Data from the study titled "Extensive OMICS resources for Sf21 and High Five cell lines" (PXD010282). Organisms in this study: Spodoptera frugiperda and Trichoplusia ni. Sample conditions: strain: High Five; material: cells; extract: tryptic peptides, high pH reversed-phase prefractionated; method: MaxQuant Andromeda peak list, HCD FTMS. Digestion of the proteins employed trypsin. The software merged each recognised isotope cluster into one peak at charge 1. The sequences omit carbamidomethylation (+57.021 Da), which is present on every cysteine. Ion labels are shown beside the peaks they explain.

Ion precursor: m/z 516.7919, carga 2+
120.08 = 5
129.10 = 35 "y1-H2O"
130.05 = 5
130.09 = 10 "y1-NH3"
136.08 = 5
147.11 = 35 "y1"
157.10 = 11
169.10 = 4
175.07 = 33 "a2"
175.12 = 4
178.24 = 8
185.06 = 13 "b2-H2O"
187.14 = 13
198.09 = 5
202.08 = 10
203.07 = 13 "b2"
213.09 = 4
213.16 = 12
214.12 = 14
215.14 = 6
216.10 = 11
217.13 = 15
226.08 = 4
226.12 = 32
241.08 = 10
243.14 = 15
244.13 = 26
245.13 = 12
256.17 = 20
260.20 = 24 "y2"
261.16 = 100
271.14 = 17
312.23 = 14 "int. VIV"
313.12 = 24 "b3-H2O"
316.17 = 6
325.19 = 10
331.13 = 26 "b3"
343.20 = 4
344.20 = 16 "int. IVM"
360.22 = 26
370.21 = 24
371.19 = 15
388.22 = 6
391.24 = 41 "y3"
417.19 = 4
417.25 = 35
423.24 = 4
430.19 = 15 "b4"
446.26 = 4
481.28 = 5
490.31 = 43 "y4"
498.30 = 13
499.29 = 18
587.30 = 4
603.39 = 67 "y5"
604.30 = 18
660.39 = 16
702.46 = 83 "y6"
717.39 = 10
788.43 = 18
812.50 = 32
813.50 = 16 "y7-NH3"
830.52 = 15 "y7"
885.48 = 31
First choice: DSQVIVMLK - secure, 99%
Modified residues: none
Elemental formula: C45H81N11O14S
Share of listed intensity explained: 44%
Source protein: Transmembrane protein 87A (LOC113497279, A0A7E5VW43)
Position in protein: 46-54
Taxon: Trichoplusia ni
Measured neutral mass: 1031.569 Da